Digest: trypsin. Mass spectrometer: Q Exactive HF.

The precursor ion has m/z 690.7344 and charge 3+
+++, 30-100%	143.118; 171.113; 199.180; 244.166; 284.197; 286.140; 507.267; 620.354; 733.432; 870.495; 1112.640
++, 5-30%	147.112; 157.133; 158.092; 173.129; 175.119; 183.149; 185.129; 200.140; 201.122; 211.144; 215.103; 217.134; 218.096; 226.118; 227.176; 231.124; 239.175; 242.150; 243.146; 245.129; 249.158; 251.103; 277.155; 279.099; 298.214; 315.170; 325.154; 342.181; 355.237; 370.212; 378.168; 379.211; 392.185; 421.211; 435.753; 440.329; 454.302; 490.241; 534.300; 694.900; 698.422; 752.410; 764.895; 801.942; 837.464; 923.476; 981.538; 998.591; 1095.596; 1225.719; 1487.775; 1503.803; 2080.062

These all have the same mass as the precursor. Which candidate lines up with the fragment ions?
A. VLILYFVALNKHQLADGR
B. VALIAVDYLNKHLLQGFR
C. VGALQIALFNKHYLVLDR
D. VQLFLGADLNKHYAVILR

B, i.e. VALIAVDYLNKHLLQGFR. Compare the matched b and y ions: 1 for A, 17 for B, 1 for C and 1 for D.

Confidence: 99%
Identified fragments: 171.113 b2, 870.495 y7, 284.197 b3, 733.432 y6, 1112.640 y9, 286.140 AVD internal, 143.118 a2, 199.180 LI-CO internal, 620.354 y5, 507.267 y4, 837.464 y14²⁺, 998.591 y8, 227.176 LI internal, 298.214 ALI internal, 157.133 AL-CO internal, 185.129 AL internal, 1225.719 y10, 379.211 y3, 1503.803 y12, 694.900 y11²⁺, 175.119 y1, 752.410 y12²⁺, 801.942 y13²⁺, 279.099 DY internal, 251.103 DY-CO internal, 243.146 NK internal, 242.150 LQ internal, 249.158 YL-CO internal, 1095.596 y9-NH3, 277.155 YL internal, 435.753 y7²⁺, 392.185 DYL internal, 355.237 LLQ internal, 158.092 y1-NH3, 215.103 VD internal, 490.241 y4-NH3, 378.168 VDY internal